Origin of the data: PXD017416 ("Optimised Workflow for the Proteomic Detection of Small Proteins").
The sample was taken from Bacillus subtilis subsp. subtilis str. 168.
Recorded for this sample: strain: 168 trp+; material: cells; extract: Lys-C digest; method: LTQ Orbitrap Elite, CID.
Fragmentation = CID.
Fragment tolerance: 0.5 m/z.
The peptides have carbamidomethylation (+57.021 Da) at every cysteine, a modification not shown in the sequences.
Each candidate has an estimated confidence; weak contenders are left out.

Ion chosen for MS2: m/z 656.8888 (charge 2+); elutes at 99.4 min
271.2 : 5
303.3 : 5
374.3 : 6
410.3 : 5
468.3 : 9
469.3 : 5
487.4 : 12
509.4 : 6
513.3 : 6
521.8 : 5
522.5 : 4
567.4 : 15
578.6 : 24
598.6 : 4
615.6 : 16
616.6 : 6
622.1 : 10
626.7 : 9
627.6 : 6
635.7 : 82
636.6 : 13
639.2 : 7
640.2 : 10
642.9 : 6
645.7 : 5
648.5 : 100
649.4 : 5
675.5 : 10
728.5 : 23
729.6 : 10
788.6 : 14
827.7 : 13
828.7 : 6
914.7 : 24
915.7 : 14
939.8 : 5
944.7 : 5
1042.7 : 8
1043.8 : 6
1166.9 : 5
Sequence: [Carbamyl]-NLQSVLQLARK
Probability: 90%
PTMs: carbamylation on the N-terminus; Formula: C56H101N19O17; Theoretical neutral mass: 1311.7623 Da; Error: +0.6 ppm; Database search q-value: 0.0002; Protein: Ribonuclease J2 (rnjB, O31760); Residues the ladder does not order: none
Peak identities: 303.3 [y2] | 374.3 [y3] | 487.4 [y4] | 615.6 [y5] | 728.5 [y6] | 827.7 [y7] | 914.7 [y8] | 1042.7 [y9] | 578.6 [y10^2] | 271.2 [b2] | 939.8 [b8] | 1166.9 [b10] | 598.6 [y5-17] | 468.3 [b4-18] | 567.4 [b5-18] | 616.6 [y5 iso1] | 729.6 [y6 iso1] | 828.7 [y7 iso1] | 915.7 [y8 iso1] | 1043.8 [y9 iso1]